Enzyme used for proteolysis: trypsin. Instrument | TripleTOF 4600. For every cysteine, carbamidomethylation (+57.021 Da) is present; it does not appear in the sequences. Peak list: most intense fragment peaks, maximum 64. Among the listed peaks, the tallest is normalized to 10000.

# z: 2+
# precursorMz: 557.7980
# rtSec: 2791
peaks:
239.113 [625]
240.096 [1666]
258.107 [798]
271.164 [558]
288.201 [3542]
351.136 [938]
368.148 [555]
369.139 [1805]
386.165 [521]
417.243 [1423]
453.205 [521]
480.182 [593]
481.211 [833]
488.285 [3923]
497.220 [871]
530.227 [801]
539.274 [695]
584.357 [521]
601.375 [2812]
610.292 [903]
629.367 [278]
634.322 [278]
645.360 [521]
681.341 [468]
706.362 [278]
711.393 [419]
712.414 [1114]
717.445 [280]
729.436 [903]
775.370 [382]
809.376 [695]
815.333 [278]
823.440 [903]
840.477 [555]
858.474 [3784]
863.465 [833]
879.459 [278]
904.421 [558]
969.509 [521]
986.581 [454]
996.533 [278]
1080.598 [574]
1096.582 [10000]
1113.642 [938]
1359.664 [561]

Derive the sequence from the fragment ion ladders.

Precursor: m/z 557.7980; charge: 2+; neutral mass: 1113.581 Da.

The y ions, taken from the C-terminus, build up from water plus a proton (19.018):
y2 288.201: +269.183 = a gap (could be L/I + R, in either order)
y3 417.243: +129.042 = E
y4 488.285: +71.042 = A
y5 601.375: +113.090 = L/I
y6 729.436: +128.061 = Q
y7 858.474: +129.038 = E
Beyond the last y ion, up to the whole peptide (MH+): 256.11 = maybe Q + Q

Putting the steps together: [256.11]EQLAE[269.183]. This is not a full sequence. Read L as L or I.

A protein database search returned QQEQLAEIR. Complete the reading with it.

QQ weighs 256.117, for the gap of 256.11.
IR weighs 269.185, for the gap of 269.183.
Peptide mass: 1113.578 Da (calculated).

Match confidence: 99%
Labelled peaks:
m/z 488.285: y4
m/z 858.474: y7
m/z 288.201: y2
m/z 601.375: y5
m/z 369.139: b3-NH3
m/z 240.096: b2-NH3
m/z 417.243: y3
m/z 610.292: b5-NH3
m/z 729.436: y6
m/z 258.107: QE internal
m/z 809.376: b7-H2O
m/z 239.113: b2-H2O
m/z 386.165: b3
m/z 969.509: y8-NH3